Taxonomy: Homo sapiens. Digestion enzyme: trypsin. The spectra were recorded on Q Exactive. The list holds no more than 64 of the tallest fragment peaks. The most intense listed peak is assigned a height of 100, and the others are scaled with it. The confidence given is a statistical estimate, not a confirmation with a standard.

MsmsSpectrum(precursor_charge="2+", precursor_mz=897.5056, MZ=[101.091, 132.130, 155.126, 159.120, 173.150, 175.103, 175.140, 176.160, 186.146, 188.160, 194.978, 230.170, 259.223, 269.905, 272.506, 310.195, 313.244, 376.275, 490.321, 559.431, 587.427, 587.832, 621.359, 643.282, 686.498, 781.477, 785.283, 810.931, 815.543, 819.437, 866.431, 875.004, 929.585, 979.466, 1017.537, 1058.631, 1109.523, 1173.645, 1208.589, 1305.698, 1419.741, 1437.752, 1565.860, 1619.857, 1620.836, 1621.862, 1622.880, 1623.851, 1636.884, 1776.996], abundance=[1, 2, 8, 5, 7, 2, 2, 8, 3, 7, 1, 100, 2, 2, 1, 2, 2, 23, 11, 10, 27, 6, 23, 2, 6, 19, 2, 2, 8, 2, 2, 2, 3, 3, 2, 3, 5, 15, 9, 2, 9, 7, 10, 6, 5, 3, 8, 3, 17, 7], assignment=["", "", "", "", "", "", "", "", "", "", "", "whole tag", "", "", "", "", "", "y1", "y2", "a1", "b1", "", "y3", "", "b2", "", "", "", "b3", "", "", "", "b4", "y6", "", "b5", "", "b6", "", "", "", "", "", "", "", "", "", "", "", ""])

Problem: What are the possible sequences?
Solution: [+229.1629]-K[+229.1629]VENEDMNK[+229.1629], probability 99%

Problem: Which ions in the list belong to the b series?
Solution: b1, b2, b3, b4, b5 and b6.

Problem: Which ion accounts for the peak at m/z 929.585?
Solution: The peak at m/z 929.585 is b4: the first 4 residues (KVEN), charge 1+.

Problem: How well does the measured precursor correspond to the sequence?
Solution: The computed m/z is 897.5054; the error is therefore +0.3 ppm.